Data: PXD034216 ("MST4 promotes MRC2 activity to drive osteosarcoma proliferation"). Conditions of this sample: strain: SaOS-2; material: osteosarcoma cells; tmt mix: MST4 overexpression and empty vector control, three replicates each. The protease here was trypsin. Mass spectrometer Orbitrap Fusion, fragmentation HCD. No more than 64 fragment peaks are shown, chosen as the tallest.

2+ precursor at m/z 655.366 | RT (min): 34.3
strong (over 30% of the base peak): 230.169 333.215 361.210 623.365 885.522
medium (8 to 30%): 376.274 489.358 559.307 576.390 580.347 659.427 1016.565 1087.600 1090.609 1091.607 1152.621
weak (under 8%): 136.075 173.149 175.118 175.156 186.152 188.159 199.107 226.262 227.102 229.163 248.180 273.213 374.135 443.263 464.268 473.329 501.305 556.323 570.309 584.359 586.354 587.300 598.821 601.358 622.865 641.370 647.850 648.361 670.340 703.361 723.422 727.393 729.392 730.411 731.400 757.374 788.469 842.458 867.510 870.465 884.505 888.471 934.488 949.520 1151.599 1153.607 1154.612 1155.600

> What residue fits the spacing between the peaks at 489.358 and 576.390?
The spacing of 87.032 matches serine (S), whose residue mass is 87.032.

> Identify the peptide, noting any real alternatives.
(+229.16)-MPEM(+15.99)SIK(+229.16) (prob. 99%)

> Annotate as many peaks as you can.
376.27  y1
489.36  y2
576.39  y3
723.42  y4
949.52  y6
361.21  b1
587.30  b3
659.43  y4-CH4SO
788.47  y5-CH4SO
885.52  y6-CH4SO
670.34  b4-CH4SO
757.37  b5-CH4SO
333.22  a1
559.31  a3
623.37  p-CH4SO(2+)
374.14  internal PEM(+15.99)
230.17  tag ion

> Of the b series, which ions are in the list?
b1 and b3.

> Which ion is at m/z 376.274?
The peak at m/z 376.274 belongs to y1, i.e. the last residue (K), charge 1+.

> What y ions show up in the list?
y1, y2, y3, y4 and y6.